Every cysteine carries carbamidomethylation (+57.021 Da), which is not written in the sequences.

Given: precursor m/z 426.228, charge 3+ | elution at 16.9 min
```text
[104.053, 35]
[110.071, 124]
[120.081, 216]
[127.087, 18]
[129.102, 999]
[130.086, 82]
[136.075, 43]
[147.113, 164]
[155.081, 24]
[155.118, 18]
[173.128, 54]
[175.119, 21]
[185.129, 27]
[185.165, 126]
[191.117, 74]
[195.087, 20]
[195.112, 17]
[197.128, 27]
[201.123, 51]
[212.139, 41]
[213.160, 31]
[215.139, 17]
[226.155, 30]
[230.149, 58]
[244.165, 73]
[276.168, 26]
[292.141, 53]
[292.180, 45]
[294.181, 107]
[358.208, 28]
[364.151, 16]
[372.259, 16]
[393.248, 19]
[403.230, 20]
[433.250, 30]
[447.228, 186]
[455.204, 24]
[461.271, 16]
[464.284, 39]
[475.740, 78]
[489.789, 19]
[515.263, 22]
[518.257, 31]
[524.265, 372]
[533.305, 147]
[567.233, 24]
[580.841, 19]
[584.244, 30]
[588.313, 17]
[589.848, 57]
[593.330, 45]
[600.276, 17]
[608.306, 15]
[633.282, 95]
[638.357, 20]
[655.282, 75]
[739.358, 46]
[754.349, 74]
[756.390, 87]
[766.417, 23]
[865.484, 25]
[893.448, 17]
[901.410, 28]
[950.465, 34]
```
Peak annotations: y1 = 147.113 | y2 = 294.181 | y3 = 393.248 | y3^2 = 197.128 | y4 = 464.284 | y5 = 593.330 | y6 = 756.390 | y7 = 893.448 | y7^2 = 447.228 | y8 = 950.465 | y8^2 = 475.740 | y9^2 = 524.265 | y10^2 = 588.313 | b2 = 230.149 | y1-H2O = 129.102 | y1-NH3 = 130.086 | y2-H2O = 276.168 | y6-NH3 = 739.358 | y9-H2O^2 = 515.263 | b2-H2O = 212.139 | internal PG-CO = 127.087 | internal PG = 155.081 | internal GH = 195.087 | internal KP = 226.155 | internal PGH = 292.141 | internal YEA = 364.151 | internal PGHY = 455.204 | internal PGHYE = 584.244 | internal PGHYEA = 655.282 | Imm-H = 110.071 | Imm-F = 120.081 | Imm-Y = 136.075
Proposed peptide: TKPGHYEAVFK (99%)
Chemical formula: C60H89N15O16
Matched intensity: 71%
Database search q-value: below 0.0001
Protein match: Dolichyl-diphosphooligosaccharide--protein glycosyltransferase 48 kDa subunit (NEZAVI_LOCUS7137, A0A9P0H8L3)
Probably mixed in: VLSLVQHEKPK (3+, m/z 426.59): b2 = 213.160 | y2 = 244.165 | y3 = 372.259 | y5 = 638.357 | y6 = 766.417 | y7 = 865.484

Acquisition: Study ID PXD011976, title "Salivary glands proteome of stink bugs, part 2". The sample derives from Nezara viridula. Recorded for this sample: material: salivary glands; sex and stage: mature female; extract: soluble protein extract, trypsin digest. Digested with trypsin. The spectra were recorded on Q Exactive Plus.